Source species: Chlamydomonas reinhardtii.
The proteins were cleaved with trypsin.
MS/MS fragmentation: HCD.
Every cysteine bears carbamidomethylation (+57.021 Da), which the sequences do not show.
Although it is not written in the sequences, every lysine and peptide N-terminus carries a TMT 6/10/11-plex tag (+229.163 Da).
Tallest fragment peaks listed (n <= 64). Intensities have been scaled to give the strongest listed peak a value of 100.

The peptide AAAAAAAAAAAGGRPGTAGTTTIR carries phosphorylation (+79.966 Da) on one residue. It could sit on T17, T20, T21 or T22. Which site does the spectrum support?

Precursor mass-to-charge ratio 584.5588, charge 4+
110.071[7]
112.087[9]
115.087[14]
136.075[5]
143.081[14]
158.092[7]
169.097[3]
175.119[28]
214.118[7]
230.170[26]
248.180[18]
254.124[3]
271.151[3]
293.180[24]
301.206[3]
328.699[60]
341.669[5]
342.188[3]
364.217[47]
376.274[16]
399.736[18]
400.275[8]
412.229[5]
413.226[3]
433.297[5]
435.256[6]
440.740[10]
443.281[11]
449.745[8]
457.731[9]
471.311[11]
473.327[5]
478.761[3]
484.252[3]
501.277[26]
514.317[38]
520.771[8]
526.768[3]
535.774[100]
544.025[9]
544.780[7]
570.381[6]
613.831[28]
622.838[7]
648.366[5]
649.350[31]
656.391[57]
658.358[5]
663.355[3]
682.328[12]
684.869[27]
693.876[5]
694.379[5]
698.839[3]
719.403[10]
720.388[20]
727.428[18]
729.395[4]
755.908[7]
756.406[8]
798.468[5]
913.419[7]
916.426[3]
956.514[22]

The modification is assigned to T17: AAAAAAAAAAAGGRPGT(+79.97)AGTTTIR. Ion evidence (y6 at 648.366 and y7 at 719.403) fits T17, not T20. Ion(s) y6 at 648.366 and y7 at 719.403: match for T17, no match for T21. On the basis of y6 at 648.366 and y7 at 719.403, the site that fits is T17, not T22.

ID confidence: near certain, 98%
Interpreted peaks: 175.119 y1 | 648.366 y6 | 719.403 y7 | 301.206 b1 | 443.281 b3 | 514.317 b4 | 656.391 b6 | 727.428 b7 | 798.468 b8 | 158.092 y1-NH3 | 956.514 y10-H3PO4 | 478.761 y10-H3PO4²⁺ | 613.831 y13-H3PO4²⁺ | 649.350 y14-H3PO4²⁺ | 684.869 y15-H3PO4²⁺ | 720.388 y16-H3PO4²⁺ | 755.908 y17-H3PO4²⁺ | 214.118 internal-AAA | 271.151 internal-GGR | 342.188 internal-AGGR | 112.087 immonium R-NH3 | 230.170 intact tag | 756.406 y17-H3PO4²⁺ isotope